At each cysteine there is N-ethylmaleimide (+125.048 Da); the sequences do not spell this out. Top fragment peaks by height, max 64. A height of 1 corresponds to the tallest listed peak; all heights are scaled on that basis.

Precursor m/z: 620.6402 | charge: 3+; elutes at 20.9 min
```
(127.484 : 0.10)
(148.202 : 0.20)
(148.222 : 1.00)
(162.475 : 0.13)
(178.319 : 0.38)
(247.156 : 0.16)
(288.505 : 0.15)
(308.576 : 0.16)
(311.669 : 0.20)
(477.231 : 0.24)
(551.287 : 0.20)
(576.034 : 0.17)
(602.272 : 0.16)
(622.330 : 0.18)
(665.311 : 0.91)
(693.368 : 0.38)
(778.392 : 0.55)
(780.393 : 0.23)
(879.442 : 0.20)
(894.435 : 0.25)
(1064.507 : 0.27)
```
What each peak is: y5 = 477.23, y7 = 665.31, y8 = 778.39, y9 = 879.44, b5 = 551.29, b6 = 622.33, b6²⁺ = 311.67, b7 = 693.37, b8 = 780.39, b9 = 894.44, b11-H2O = 1064.51
Call: RPAPEAASNSTITSGSEGK
Posterior probability: 0.99
Modified residues: none
Elemental formula: C75H126N24O31
Calculated mass: 1858.9021 Da
Share of listed intensity explained: 58%
Taxon: Rhodotorula toruloides
Neutral mass: 1858.899 Da
Order not fixed by the main ion series: R1-E5, T13-S14, G15-K19

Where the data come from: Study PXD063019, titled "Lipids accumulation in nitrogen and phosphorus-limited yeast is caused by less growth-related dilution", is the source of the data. Organisms in this study: Yarrowia lipolytica and Rhodotorula toruloides. Sample conditions: strain: IFO0880; material: cells; method: label-free data-dependent acquisition, Orbitrap Fusion Lumos. Cleavage enzyme: trypsin. Fragmentation method: HCD.